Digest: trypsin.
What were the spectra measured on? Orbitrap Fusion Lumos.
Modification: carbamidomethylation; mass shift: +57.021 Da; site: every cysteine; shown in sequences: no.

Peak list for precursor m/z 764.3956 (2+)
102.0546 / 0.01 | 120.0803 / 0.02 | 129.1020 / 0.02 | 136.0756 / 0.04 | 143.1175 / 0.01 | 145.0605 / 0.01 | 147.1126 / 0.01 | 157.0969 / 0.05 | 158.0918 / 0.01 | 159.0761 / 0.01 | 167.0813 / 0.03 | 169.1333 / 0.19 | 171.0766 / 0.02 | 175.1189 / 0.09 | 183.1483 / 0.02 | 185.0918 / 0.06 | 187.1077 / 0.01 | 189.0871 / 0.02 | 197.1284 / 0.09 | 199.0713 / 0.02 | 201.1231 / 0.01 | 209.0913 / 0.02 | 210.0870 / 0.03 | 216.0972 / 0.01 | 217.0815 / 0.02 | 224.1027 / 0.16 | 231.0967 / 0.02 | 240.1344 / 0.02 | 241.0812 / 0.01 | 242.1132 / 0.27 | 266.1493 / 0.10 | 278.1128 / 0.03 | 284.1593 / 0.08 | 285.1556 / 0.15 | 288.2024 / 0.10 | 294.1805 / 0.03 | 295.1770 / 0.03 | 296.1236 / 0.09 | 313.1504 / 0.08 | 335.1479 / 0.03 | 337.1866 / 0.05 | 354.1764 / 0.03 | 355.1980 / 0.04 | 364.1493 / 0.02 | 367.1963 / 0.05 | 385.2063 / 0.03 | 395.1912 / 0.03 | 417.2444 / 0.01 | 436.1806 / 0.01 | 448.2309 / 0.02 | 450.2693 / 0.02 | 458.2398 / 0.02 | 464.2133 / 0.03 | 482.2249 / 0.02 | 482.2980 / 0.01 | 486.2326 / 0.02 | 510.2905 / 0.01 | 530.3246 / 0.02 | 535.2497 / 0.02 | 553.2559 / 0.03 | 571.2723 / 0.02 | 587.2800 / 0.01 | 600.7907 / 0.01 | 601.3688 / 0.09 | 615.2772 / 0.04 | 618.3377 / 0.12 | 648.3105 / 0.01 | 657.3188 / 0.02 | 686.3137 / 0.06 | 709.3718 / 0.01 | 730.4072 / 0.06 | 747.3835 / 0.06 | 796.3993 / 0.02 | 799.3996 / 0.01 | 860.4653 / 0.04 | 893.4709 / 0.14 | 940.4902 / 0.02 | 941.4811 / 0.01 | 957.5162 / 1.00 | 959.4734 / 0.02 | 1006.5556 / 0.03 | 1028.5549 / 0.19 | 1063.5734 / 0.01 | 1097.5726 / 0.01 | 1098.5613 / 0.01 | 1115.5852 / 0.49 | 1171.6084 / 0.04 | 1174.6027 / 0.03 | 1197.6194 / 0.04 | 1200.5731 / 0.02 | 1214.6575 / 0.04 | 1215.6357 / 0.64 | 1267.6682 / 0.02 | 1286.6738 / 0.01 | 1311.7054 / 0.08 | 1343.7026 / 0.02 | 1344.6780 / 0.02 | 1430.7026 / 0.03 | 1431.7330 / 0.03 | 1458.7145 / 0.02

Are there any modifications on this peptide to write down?
Negative.

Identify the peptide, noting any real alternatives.
ESPVSAPLEGLICR - 0.99

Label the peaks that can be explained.
102.0546 = a1; 157.0969 = internal-SP-CO; 158.0918 = y1-NH3; 159.0761 = internal-SA; 167.0813 = internal-SP-H2O; 169.1333 = internal-PV-CO; 175.1189 = y1; 185.0918 = internal-SP; 187.1077 = internal-VS; 189.0871 = a2; 197.1284 = internal-PV; 199.0713 = b2-H2O; 217.0815 = b2; 266.1493 = internal-SPV-H2O; 284.1593 = internal-SPV; 296.1236 = b3-H2O; 335.1479 = y2; 355.1980 = internal-PVSA; 395.1912 = b4-H2O; 448.2309 = y3; 482.2249 = b5-H2O; 510.2905 = internal-PLEGL; 553.2559 = b6-H2O; 571.2723 = b6; 618.3377 = y5; 747.3835 = y6; 860.4653 = y7; 940.4902 = y8-NH3; 957.5162 = y8; 1028.5549 = y9; 1097.5726 = y10-H2O; 1098.5613 = y10-NH3; 1115.5852 = y10; 1197.6194 = y11-NH3; 1214.6575 = y11; 1311.7054 = y12

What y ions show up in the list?
y1, y2, y3, y5, y6, y7, y8, y9, y10, y11 and y12.

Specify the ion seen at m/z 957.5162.
m/z 957.5162 is identified as y8, representing the last 8 residues (PLEGLICR), charge 1+.

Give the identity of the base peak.
Identity of m/z 957.5162: y8 - the last 8 residues (PLEGLICR), charge 1+.